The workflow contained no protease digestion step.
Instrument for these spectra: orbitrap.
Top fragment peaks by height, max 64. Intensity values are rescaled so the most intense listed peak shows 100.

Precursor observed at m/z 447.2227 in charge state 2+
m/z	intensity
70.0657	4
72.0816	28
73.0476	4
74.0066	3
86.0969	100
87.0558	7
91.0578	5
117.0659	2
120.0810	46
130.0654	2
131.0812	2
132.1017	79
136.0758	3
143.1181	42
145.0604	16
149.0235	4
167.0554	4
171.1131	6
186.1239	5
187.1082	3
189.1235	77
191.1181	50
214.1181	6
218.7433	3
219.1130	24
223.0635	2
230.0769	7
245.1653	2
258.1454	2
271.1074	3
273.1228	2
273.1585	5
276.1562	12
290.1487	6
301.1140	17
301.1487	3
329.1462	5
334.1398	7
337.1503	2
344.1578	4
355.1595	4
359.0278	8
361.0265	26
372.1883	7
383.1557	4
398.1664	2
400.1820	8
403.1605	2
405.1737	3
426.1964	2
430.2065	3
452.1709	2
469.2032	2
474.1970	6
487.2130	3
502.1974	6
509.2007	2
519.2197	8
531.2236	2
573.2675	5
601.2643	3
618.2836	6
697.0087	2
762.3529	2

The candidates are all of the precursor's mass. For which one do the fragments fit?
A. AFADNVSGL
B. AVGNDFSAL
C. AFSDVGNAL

A, namely AFADNVSGL.

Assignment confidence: confident
Peak labels: 132.1017: y1; 189.1235: y2; 276.1562: y3; 219.1130: b2; 290.1487: b3; 405.1737: b4; 519.2197: b5; 618.2836: b6; 762.3529: b8; 171.1131: y2-H2O; 258.1454: y3-H2O; 502.1974: b5-NH3; 601.2643: b6-NH3; 191.1181: a2; 117.0659: internal SG-CO; 145.0604: internal SG; 186.1239: internal NV-CO; 187.1082: internal VS; 214.1181: internal NV; 230.0769: internal DN; 301.1140: internal ADN; 301.1487: internal NVS; 329.1462: internal DNV; 334.1398: internal FAD; 400.1820: internal ADNV; 72.0816: imm(V); 86.0969: imm(L/I); 87.0558: imm(N); 120.0810: imm(F)